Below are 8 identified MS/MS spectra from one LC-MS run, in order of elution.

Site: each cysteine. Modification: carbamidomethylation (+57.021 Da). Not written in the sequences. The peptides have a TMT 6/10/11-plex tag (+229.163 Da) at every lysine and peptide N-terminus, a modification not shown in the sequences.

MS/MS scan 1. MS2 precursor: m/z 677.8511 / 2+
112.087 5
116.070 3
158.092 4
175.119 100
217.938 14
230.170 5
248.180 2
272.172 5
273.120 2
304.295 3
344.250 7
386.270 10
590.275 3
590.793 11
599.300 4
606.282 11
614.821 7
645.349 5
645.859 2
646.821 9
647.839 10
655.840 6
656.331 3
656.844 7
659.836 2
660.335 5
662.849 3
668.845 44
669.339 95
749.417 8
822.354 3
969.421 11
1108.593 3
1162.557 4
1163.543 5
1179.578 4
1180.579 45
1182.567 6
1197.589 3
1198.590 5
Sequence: RFSEGTSADR - 90%
Mods: only the fixed ones
Formula: C53[13C]4H92N17[15N]O20
Mass error: +2.7 ppm
Taxon: Rattus norvegicus
Ions assigned:
112.087 5 imm(R-NH3)
116.070 3 unassigned
158.092 4 y1-NH3
175.119 100 y1
217.938 14 unassigned
230.170 5 cleaved tag
248.180 2 unassigned
272.172 5 unassigned
273.120 2 y2-NH3
304.295 3 unassigned
344.250 7 unassigned
386.270 10 b1
590.275 3 unassigned
590.793 11 b9++
599.300 4 unassigned
606.282 11 y6
614.821 7 unassigned
645.349 5 unassigned
645.859 2 unassigned
646.821 9 unassigned
647.839 10 unassigned
655.840 6 unassigned
656.331 3 unassigned
656.844 7 unassigned
659.836 2 unassigned
660.335 5 unassigned
662.849 3 unassigned
668.845 44 p-H2O++
669.339 95 p-NH3++
749.417 8 b4
822.354 3 y8
969.421 11 y9
1108.593 3 unassigned
1162.557 4 b9-H2O
1163.543 5 b9-NH3
1179.578 4 unassigned
1180.579 45 b9
1182.567 6 unassigned
1197.589 3 unassigned
1198.590 5 unassigned

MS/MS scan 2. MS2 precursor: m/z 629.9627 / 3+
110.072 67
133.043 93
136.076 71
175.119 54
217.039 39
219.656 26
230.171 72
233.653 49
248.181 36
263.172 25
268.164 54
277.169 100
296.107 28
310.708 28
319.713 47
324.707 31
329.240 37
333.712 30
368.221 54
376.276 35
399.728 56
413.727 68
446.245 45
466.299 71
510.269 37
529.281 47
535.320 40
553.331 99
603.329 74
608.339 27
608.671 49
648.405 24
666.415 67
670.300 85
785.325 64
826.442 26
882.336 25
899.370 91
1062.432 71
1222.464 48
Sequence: VHSLCYNDCTFSR - 99%
Mods: only the fixed ones
Formula: C77[13C]4H123N22[15N]O25S2
Mass error: +3.0 ppm
Taxon: Rattus norvegicus
Ions assigned:
110.072 67 imm(H)
133.043 93 imm(C(cam))
136.076 71 imm(Y)
175.119 54 y1
217.039 39 unassigned
219.656 26 unassigned
230.171 72 cleaved tag
233.653 49 b2++
248.181 36 unassigned
263.172 25 unassigned
268.164 54 b3-H2O++
277.169 100 b3++
296.107 28 unassigned
310.708 28 unassigned
319.713 47 unassigned
324.707 31 b4-H2O++
329.240 37 b1
333.712 30 b4++
368.221 54 unassigned
376.276 35 unassigned
399.728 56 unassigned
413.727 68 b5++
446.245 45 unassigned
466.299 71 b2
510.269 37 y4
529.281 47 unassigned
535.320 40 b3-H2O
553.331 99 b3
603.329 74 unassigned
608.339 27 unassigned
608.671 49 unassigned
648.405 24 b4-H2O
666.415 67 b4
670.300 85 y5
785.325 64 y6
826.442 26 b5
882.336 25 y7-NH3
899.370 91 y7
1062.432 71 y8
1222.464 48 y9

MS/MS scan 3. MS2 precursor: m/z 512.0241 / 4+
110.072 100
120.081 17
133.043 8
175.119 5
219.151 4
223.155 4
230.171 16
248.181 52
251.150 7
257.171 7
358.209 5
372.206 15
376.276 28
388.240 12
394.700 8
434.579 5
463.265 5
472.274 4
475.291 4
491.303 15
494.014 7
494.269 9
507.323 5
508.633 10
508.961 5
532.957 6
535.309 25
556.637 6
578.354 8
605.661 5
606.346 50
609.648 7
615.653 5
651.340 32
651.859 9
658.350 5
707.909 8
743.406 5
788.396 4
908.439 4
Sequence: ETFAHLSELHCDK - 90%
Mods: only the fixed ones
Formula: C84[13C]8H143N21[15N]2O27S
Mass error: +10.7 ppm
Ions assigned:
110.072 100 imm(H)
120.081 17 imm(F)
133.043 8 imm(C(cam))
175.119 5 unassigned
219.151 4 unassigned
223.155 4 unassigned
230.171 16 cleaved tag
248.181 52 unassigned
251.150 7 unassigned
257.171 7 unassigned
358.209 5 unassigned
372.206 15 unassigned
376.276 28 y1
388.240 12 unassigned
394.700 8 y4++
434.579 5 unassigned
463.265 5 unassigned
472.274 4 unassigned
475.291 4 unassigned
491.303 15 y2
494.014 7 unassigned
494.269 9 unassigned
507.323 5 unassigned
508.633 10 unassigned
508.961 5 unassigned
532.957 6 unassigned
535.309 25 unassigned
556.637 6 unassigned
578.354 8 unassigned
605.661 5 unassigned
606.346 50 unassigned
609.648 7 unassigned
615.653 5 unassigned
651.340 32 y3
651.859 9 unassigned
658.350 5 unassigned
707.909 8 unassigned
743.406 5 unassigned
788.396 4 y4
908.439 4 unassigned

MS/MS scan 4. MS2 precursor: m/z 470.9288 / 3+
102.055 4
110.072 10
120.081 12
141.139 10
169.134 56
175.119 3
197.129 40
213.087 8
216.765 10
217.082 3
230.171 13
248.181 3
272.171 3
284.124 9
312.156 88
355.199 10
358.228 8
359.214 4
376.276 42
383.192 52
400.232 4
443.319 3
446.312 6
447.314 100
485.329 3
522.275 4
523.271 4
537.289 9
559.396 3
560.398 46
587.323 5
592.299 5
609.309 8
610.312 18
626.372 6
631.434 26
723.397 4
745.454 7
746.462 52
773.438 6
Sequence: EVEM[Oxidation]GPFK - 90%
Mods: oxidation on M4
Formula: C58[13C]8H105N11[15N]2O18S
Mass error: +1.1 ppm
Ions assigned:
102.055 4 imm(E)
110.072 10 unassigned
120.081 12 imm(F)
141.139 10 unassigned
169.134 56 unassigned
175.119 3 unassigned
197.129 40 unassigned
213.087 8 unassigned
216.765 10 unassigned
217.082 3 unassigned
230.171 13 cleaved tag
248.181 3 unassigned
272.171 3 unassigned
284.124 9 unassigned
312.156 88 unassigned
355.199 10 unassigned
358.228 8 unassigned
359.214 4 b1
376.276 42 y1
383.192 52 unassigned
400.232 4 unassigned
443.319 3 unassigned
446.312 6 unassigned
447.314 100 unassigned
485.329 3 unassigned
522.275 4 unassigned
523.271 4 unassigned
537.289 9 unassigned
559.396 3 unassigned
560.398 46 unassigned
587.323 5 b3
592.299 5 unassigned
609.309 8 unassigned
610.312 18 unassigned
626.372 6 unassigned
631.434 26 unassigned
723.397 4 unassigned
745.454 7 unassigned
746.462 52 unassigned
773.438 6 unassigned

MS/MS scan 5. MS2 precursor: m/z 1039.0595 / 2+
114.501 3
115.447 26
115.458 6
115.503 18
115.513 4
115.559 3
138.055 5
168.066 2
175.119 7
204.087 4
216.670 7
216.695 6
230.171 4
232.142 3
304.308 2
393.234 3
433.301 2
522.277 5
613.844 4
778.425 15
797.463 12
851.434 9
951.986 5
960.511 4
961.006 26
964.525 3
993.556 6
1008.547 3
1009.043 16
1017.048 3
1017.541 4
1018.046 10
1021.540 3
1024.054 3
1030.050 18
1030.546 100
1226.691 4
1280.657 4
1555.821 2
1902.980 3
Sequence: YESLELCRPVLQQGR - 99%
Mods: only the fixed ones
Formula: C87[13C]4H150N25[15N]O27S
Mass error: +2.7 ppm
Taxon: Rattus norvegicus
Ions assigned:
114.501 3 unassigned
115.447 26 unassigned
115.458 6 unassigned
115.503 18 unassigned
115.513 4 unassigned
115.559 3 unassigned
138.055 5 unassigned
168.066 2 unassigned
175.119 7 y1
204.087 4 unassigned
216.670 7 unassigned
216.695 6 unassigned
230.171 4 cleaved tag
232.142 3 y2
304.308 2 unassigned
393.234 3 b1
433.301 2 unassigned
522.277 5 b2
613.844 4 y10++
778.425 15 y13++
797.463 12 y7
851.434 9 b5
951.986 5 b14++
960.511 4 unassigned
961.006 26 unassigned
964.525 3 b6
993.556 6 unassigned
1008.547 3 unassigned
1009.043 16 unassigned
1017.048 3 unassigned
1017.541 4 unassigned
1018.046 10 unassigned
1021.540 3 unassigned
1024.054 3 unassigned
1030.050 18 p-H2O++
1030.546 100 p-NH3++
1226.691 4 y10
1280.657 4 b8
1555.821 2 y13
1902.980 3 b14

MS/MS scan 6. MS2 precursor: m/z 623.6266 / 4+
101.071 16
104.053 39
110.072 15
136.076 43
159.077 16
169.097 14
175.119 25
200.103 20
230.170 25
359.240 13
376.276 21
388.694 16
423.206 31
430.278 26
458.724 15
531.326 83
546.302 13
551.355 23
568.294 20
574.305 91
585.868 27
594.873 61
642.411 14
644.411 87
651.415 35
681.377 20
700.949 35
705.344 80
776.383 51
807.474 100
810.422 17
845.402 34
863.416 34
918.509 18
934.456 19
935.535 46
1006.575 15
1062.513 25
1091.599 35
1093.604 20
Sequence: KISSVQSIVPALEIANAHR - 90%
Mods: only the fixed ones
Formula: C105[13C]8H193N29[15N]2O31
Mass error: +3.4 ppm
Ions assigned:
101.071 16 imm(Q)
104.053 39 unassigned
110.072 15 imm(H)
136.076 43 unassigned
159.077 16 unassigned
169.097 14 unassigned
175.119 25 y1
200.103 20 unassigned
230.170 25 cleaved tag
359.240 13 unassigned
376.276 21 unassigned
388.694 16 unassigned
423.206 31 unassigned
430.278 26 unassigned
458.724 15 unassigned
531.326 83 unassigned
546.302 13 y10++
551.355 23 b6++
568.294 20 y5
574.305 91 unassigned
585.868 27 b7-H2O++
594.873 61 b7++
642.411 14 b8-H2O++
644.411 87 unassigned
651.415 35 b8++
681.377 20 y6
700.949 35 b9++
705.344 80 unassigned
776.383 51 unassigned
807.474 100 unassigned
810.422 17 y7
845.402 34 unassigned
863.416 34 unassigned
918.509 18 unassigned
934.456 19 unassigned
935.535 46 unassigned
1006.575 15 unassigned
1062.513 25 unassigned
1091.599 35 y10
1093.604 20 unassigned
Further peaks fit a co-eluting peptide: ASGEMASAQYITAALR (3+, m/z 623.66): y3 359.240, y4 430.278, y5 531.326, b4 574.305, y6 644.411, b5 705.344, b6 776.383, y7 807.474, b7 863.416, b8 934.456, y8 935.535, y9 1006.575, b9 1062.513, y10 1093.604

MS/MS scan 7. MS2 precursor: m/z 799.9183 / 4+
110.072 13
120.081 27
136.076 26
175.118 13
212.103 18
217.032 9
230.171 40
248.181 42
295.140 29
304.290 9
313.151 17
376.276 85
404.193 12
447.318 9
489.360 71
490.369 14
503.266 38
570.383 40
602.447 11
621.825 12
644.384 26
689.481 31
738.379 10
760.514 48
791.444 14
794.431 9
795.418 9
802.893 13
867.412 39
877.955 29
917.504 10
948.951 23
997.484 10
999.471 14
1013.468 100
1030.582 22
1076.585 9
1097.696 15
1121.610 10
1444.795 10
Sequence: AAYDREESPNLEEYEPNTVASLLK - 90%
Mods: only the fixed ones
Formula: C135[13C]8H224N32[15N]2O48
Mass error: +3.1 ppm
Ions assigned:
110.072 13 unassigned
120.081 27 unassigned
136.076 26 imm(Y)
175.118 13 unassigned
212.103 18 int. PN
217.032 9 unassigned
230.171 40 cleaved tag
248.181 42 unassigned
295.140 29 int. PNT-H2O
304.290 9 unassigned
313.151 17 int. PNT
376.276 85 y1
404.193 12 unassigned
447.318 9 unassigned
489.360 71 y2
490.369 14 unassigned
503.266 38 unassigned
570.383 40 unassigned
602.447 11 y3
621.825 12 unassigned
644.384 26 unassigned
689.481 31 y4
738.379 10 b11++
760.514 48 y5
791.444 14 unassigned
794.431 9 unassigned
795.418 9 p-H2O++++
802.893 13 b12++
867.412 39 b13++
877.955 29 unassigned
917.504 10 unassigned
948.951 23 b14++
997.484 10 unassigned
999.471 14 unassigned
1013.468 100 b15++
1030.582 22 unassigned
1076.585 9 unassigned
1097.696 15 unassigned
1121.610 10 unassigned
1444.795 10 unassigned

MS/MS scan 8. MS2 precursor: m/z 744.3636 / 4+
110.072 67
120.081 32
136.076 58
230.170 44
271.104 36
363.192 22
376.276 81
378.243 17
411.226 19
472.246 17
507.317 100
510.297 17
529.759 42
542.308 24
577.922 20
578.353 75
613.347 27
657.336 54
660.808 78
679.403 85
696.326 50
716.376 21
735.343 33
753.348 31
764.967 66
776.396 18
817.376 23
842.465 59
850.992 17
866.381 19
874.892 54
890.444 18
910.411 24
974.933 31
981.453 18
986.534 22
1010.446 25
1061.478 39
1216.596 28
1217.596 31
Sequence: GSVHDFADFDANQDAEALYTAMK - 99%
Mods: only the fixed ones
Formula: C125[13C]8H198N30[15N]2O43S
Mass error: +1.1 ppm
Ions assigned:
110.072 67 imm(H)
120.081 32 imm(F)
136.076 58 imm(Y)
230.170 44 cleaved tag
271.104 36 unassigned
363.192 22 b5++
376.276 81 y1
378.243 17 unassigned
411.226 19 unassigned
472.246 17 b7++
507.317 100 y2
510.297 17 unassigned
529.759 42 b8++
542.308 24 unassigned
577.922 20 unassigned
578.353 75 y3
613.347 27 unassigned
657.336 54 unassigned
660.808 78 b10++
679.403 85 y4
696.326 50 b11++
716.376 21 unassigned
735.343 33 unassigned
753.348 31 b12++
764.967 66 unassigned
776.396 18 unassigned
817.376 23 b13++
842.465 59 y5
850.992 17 unassigned
866.381 19 b14-NH3++
874.892 54 b14++
890.444 18 unassigned
910.411 24 b15++
974.933 31 b16++
981.453 18 unassigned
986.534 22 unassigned
1010.446 25 b17++
1061.478 39 unassigned
1216.596 28 unassigned
1217.596 31 unassigned

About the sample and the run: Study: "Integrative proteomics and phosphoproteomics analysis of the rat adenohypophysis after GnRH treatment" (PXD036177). Species sampled: Rattus norvegicus. Digestion enzyme: trypsin. Peptides were fragmented with HCD and the spectra were recorded on Q Exactive HF.